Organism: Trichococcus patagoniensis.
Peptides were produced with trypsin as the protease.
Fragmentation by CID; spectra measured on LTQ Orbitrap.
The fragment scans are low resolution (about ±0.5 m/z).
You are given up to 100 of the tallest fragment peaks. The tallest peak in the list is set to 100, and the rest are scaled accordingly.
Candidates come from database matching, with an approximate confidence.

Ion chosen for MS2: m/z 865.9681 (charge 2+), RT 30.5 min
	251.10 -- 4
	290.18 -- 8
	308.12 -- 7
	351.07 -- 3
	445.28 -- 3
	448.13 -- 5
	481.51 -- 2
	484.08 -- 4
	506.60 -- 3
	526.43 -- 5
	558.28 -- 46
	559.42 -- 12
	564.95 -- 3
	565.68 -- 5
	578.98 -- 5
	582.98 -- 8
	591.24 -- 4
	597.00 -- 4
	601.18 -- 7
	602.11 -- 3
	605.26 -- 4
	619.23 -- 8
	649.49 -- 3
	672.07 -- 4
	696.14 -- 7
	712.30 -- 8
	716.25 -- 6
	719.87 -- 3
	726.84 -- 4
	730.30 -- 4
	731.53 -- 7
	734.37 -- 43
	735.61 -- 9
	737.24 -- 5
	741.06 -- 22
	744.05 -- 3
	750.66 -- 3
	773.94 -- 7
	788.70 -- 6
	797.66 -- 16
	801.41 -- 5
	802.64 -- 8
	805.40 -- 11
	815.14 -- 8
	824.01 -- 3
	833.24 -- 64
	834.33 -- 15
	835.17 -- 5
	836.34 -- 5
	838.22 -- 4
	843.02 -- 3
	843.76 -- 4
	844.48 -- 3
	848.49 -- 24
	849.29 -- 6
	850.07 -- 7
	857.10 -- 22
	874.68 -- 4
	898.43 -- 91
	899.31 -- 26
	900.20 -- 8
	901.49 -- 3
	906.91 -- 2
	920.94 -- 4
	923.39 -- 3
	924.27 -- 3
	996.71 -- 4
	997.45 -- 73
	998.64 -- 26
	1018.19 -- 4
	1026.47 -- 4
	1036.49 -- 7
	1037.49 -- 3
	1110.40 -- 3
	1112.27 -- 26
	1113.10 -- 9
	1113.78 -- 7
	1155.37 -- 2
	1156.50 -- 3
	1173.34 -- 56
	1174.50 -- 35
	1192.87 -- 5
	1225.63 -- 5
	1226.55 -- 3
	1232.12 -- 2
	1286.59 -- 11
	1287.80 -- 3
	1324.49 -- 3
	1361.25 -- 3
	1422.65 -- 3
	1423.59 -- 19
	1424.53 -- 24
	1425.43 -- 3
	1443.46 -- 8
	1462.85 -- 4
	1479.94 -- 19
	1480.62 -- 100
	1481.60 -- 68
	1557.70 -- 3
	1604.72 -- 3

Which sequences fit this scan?
HIGPTLDVPAGDIGVGGR
Estimated probability: 99%

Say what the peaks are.
251.10 [b2] | 290.18 [b3-H2O] | 308.12 [b3] | 445.28 [y5] | 558.28 [y6] | 559.42 [y6 isotope] | 591.24 [a6] | 601.18 [b6-H2O] | 602.11 [b6-H2O isotope] | 619.23 [b6] | 716.25 [b7-H2O] | 730.30 [y8] | 734.37 [b7] | 741.06 [y16++] | 797.66 [y17++] | 801.41 [y9] | 805.40 [a8] | 815.14 [b8-H2O] | 833.24 [b8] | 834.33 [b8 isotope] | 857.10 [precursor-H2O++] | 898.43 [y10] | 899.31 [y10 isotope] | 997.45 [y11] | 998.64 [y11 isotope] | 1112.27 [y12] | 1113.10 [y12 isotope] | 1155.37 [b12-H2O] | 1173.34 [b12] | 1174.50 [b12 isotope] | 1225.63 [y13] | 1226.55 [y13 isotope] | 1286.59 [b13] | 1423.59 [y15] | 1424.53 [b15-H2O] | 1425.43 [b15-H2O isotope] | 1480.62 [y16] | 1481.60 [y16 isotope]

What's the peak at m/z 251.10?
The peak at m/z 251.10 is b2: the first 2 residues (HI), charge 1+.

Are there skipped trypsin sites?
It has none.

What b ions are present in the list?
b2, b3, b6, b7, b8, b12 and b13.

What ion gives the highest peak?
What appears at m/z 1480.62 is y16, namely the last 16 residues (GPTLDVPAGDIGVGGR), charge 1+.